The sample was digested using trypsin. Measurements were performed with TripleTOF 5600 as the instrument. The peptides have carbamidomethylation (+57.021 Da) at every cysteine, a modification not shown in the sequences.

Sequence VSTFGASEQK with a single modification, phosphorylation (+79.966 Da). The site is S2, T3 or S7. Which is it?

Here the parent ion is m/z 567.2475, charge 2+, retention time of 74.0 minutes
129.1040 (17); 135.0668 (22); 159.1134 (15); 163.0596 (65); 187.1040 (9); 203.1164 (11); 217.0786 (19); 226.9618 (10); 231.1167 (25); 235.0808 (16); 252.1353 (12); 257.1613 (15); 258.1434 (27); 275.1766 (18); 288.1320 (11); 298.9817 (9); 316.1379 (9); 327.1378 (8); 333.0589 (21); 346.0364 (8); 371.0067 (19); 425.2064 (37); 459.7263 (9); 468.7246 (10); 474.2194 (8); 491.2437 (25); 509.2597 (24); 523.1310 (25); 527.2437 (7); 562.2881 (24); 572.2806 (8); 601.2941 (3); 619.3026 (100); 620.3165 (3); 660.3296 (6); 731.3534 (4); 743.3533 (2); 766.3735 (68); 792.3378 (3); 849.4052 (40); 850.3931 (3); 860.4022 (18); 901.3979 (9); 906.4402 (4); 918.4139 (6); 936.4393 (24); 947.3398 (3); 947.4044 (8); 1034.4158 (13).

The modification is on T3: VST[Phospho]FGASEQK. Judged by b2 at 187.1040 and y8 at 947.4044, the fit is to T3 and not to S2. Checked against y4 at 491.2437, y6 at 619.3026 and y7 at 766.3735: T3 fits, no fit for S7.

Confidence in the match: 0.95
Annotated peaks: a2 (159.1134); b2 (187.1040); y2-H2O (257.1613); y2-NH3 (258.1434); y2 (275.1766); y8-H3PO4++ (425.2064); y9-H3PO4++ (468.7246); y4-NH3 (474.2194); y4 (491.2437); y5 (562.2881); y6-H2O (601.2941); y6 (619.3026); y7 (766.3735); y8-H3PO4 (849.4052); y9-H3PO4 (936.4393); y8 (947.4044); y9 (1034.4158)